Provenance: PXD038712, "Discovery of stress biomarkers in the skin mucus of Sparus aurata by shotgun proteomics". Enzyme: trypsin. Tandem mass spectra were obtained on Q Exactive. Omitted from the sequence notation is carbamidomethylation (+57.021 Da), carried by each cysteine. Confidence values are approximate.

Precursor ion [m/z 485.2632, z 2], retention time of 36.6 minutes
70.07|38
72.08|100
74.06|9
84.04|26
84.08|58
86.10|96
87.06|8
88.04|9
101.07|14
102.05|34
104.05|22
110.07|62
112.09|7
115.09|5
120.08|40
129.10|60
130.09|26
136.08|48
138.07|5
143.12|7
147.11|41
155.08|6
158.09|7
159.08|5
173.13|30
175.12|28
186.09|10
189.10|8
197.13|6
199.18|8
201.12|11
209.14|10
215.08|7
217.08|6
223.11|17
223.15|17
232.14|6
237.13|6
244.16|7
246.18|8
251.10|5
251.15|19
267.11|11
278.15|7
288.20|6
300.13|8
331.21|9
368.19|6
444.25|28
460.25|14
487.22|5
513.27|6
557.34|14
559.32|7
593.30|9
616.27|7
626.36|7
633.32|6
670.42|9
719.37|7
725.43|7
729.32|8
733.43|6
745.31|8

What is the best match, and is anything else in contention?
1. HLVQDVMK | 0.99

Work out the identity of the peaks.
Imm-V (72.08), Imm-Q-NH3 (84.04), Imm-K-NH3 (84.08), Imm-L/I (86.10), Imm-D (88.04), Imm-Q (101.07), Imm-M (104.05), Imm-H (110.07), y1-H2O (129.10), y1-NH3 (130.09), y1 (147.11), a2 (223.15), b2 (251.15), y2 (278.15), b5 (593.30), y6 (719.37)

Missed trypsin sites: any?
No.